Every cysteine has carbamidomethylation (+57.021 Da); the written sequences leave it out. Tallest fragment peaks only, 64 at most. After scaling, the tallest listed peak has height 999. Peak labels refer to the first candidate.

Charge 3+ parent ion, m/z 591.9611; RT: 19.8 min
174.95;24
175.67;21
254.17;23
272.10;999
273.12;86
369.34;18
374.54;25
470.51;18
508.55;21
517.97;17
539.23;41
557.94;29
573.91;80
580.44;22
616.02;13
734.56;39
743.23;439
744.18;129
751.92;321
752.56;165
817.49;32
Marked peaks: {"y1 +R": 174.95, "y8": 817.49, "y10++ +EM": 539.23, "y2 or b3": 272.10, "y13++ or b14++": 751.92}
Proposed sequence: EAALRREMSQGDASPR (confidence 90%)
Modifications: none
Formula: C70H120N26O26S
Monoisotopic mass: 1772.8588 Da
Mass error: +1.5 ppm
Bonds covered: 3 of 15
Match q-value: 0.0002
From protein: Transcription factor HIVEP2 (Hivep2, Q3UHF7)
Location: 2077-2092
Observed mass: 1772.861 Da
Residues the ladder does not order: E1-R6, E7-M8, S9-P15

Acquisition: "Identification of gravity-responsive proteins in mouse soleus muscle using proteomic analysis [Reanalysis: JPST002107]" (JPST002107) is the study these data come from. Sample source (organism): Mus musculus. Protease used: trypsin. Mass spectrometer LTQ Orbitrap Elite, fragmentation CID. Fragments were measured at unit resolution, so match them within 0.5 m/z.